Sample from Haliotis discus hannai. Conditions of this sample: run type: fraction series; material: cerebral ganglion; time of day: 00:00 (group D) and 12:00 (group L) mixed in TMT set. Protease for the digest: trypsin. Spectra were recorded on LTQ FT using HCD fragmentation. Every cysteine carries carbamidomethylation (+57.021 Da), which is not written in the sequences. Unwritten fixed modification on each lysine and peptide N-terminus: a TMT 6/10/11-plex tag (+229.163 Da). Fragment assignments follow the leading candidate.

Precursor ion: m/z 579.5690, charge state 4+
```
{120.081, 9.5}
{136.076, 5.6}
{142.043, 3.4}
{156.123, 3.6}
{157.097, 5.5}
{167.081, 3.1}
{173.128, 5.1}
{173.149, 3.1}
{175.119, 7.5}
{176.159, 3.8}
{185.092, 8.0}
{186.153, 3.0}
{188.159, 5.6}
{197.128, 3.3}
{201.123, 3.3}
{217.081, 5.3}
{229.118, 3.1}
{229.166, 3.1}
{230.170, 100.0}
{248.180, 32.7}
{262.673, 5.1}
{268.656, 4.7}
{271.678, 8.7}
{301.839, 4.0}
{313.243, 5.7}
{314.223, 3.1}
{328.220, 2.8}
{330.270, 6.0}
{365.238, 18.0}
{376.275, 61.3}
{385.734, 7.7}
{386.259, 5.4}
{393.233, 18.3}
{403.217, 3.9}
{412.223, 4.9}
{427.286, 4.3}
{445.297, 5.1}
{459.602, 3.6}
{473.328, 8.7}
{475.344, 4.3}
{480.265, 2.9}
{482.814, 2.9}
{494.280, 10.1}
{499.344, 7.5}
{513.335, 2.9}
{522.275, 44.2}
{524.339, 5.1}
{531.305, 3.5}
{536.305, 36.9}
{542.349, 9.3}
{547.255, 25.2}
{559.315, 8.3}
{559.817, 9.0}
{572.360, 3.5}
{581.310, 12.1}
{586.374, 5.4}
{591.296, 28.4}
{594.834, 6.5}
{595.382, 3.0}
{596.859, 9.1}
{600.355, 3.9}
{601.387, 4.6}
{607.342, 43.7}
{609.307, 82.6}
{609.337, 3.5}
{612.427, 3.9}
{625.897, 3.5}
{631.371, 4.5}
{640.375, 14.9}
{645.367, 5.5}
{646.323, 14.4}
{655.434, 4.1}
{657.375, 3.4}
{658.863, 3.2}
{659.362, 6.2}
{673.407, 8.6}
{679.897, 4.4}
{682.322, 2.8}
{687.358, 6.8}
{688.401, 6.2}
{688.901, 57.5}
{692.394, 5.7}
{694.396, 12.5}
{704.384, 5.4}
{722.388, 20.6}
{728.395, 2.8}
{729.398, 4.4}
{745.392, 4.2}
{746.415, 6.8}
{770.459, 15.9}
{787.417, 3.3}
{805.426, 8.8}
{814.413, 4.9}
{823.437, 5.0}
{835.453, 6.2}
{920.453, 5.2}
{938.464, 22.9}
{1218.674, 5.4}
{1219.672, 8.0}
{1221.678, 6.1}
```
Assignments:
y1 +K	376.275
y2 +C	536.305
y2^2	268.656
y3 +A	607.342
y5 +LD	835.453
y6^2 +K	596.859
y7^2 +S	640.375
y8^2 +P	688.901
y8^3	459.602
y9^2 +D	746.415
b1 +Y	393.233
b2 +E	522.275
b3 +S	609.307
b4 +L	722.388
b5 +T	823.437
b6 +D	938.464
y7-H2O^2	631.371
y8-H2O^2	679.897
b3-H2O	591.296
b4-H2O	704.384
b5-H2O	805.426
b6-H2O	920.453
a1	365.238
a2	494.280
a3	581.310
a4	694.396
int PS-CO	157.097
int PS-H2O	167.081
int SL-CO	173.128
int PS	185.092
int SL	201.123
int ES	217.081
int LD	229.118
int SK-H2O	427.286
int SK	445.297
int PSK-H2O	524.339
int PSK	542.349
int KLD	586.374
int PSKL	655.434
int DPSK	657.375
int SKLD	673.407
int PSKLD	770.459
immonium Y	136.076
cleaved tag	230.170
Top candidate: YESLTDPSKLDACK isolated at M+1
Match confidence: 99%
PTMs: only the fixed ones; Elemental formula: C93[13C]12H171N20[15N]3O32S; Backbone bonds with an ion: 12 of 13; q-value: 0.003; Precursor neutral mass: 2314.247 Da (M+1 peak); Residues the ladder does not order: L10-D11